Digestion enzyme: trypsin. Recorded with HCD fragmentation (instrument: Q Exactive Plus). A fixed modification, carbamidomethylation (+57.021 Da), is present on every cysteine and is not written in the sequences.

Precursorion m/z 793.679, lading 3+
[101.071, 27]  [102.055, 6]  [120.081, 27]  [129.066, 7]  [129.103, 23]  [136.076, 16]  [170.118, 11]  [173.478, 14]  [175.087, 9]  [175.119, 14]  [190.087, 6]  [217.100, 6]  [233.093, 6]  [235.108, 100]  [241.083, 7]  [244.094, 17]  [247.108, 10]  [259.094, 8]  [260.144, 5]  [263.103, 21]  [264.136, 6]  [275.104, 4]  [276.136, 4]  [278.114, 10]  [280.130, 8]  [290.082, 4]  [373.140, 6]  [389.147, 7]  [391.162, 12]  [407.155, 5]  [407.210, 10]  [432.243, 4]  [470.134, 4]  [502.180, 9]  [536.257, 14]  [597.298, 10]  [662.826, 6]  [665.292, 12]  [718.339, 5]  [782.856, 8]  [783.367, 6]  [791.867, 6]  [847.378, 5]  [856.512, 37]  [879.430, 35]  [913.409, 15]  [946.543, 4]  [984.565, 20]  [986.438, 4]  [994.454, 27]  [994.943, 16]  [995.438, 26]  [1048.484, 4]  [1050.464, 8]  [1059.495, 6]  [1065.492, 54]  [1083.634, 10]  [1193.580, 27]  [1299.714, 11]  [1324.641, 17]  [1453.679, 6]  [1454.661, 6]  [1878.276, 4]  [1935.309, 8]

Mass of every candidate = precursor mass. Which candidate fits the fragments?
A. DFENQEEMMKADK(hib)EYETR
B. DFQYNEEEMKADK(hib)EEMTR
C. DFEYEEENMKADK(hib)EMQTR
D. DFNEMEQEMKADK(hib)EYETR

Candidate B: DFQYNEEEMKADK(hib)EEMTR.

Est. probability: 0.90
Ions assigned:
101.071	imm(Q)
102.055	imm(E)
120.081	imm(F)
136.076	imm(Y)
175.119	y1
235.108	a2
241.083	EE-H2O internal
244.094	NE internal
259.094	EE internal
260.144	MK internal
263.103	b2
276.136	FQ internal
278.114	YN internal
373.140	NEE internal
391.162	b3
407.210	y3
502.180	NEEE internal
536.257	y4
597.298	y9++
662.826	y10++
665.292	y5
718.339	y11-H2O++
782.856	y12-H2O++
791.867	y12++
847.378	y13-H2O++
879.430	y6
913.409	y14++
986.438	y15-NH3++
994.454	y7
994.943	y15++
995.438	y15++ 13C
1048.484	y8-NH3
1050.464	y16-NH3++
1065.492	y8
1193.580	y9
1324.641	y10
1453.679	y11